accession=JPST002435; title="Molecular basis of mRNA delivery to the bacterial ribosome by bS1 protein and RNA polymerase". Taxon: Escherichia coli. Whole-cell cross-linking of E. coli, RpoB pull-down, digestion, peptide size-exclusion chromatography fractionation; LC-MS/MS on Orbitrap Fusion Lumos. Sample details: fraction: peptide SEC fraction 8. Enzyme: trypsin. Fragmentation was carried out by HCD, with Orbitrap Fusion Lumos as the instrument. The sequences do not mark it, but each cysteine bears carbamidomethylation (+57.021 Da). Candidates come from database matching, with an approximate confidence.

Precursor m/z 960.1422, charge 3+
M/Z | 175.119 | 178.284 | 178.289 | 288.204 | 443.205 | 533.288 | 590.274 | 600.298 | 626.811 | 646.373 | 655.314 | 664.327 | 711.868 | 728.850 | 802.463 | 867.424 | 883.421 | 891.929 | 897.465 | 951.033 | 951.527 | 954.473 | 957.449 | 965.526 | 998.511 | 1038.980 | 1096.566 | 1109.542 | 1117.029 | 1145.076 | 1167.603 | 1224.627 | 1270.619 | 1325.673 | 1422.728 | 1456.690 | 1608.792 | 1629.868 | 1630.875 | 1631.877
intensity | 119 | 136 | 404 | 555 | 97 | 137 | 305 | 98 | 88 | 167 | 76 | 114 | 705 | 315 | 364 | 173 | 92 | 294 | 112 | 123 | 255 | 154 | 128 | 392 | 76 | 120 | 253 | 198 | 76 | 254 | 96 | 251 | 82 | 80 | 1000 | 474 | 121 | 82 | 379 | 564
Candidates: {"AYHAFPPLTNSAGEPTGAMYGVLNMLR": "near certain, 99%"}
Elemental formula: C129H196N34O37S2
Intensity explained: 75%
Backbone bonds with an ion: 18 of 26
Measured neutral mass: 2877.405 Da
What each peak is: 175.119 is y1 | 288.204 is y2 | 443.205 is b4 | 533.288 is y4 | 590.274 is b5 | 600.298 is b11^2+ | 626.811 is b12-H2O^2+ | 646.373 is y5 | 664.327 is b13^2+ | 711.868 is y13^2+ | 728.850 is b14^2+ | 802.463 is y7 | 883.421 is b18-NH3^2+ | 891.929 is b18^2+ | 897.465 is b8 | 954.473 is prec-NH3^3+ | 957.449 is b19^2+ | 965.526 is y8 | 998.511 is b9 | 1038.980 is b20^2+ | 1096.566 is y9 | 1117.029 is b22^2+ | 1145.076 is y22^2+ | 1167.603 is y10 | 1224.627 is y11 | 1270.619 is b12 | 1325.673 is y12 | 1422.728 is y13 | 1456.690 is b14 | 1608.792 is y15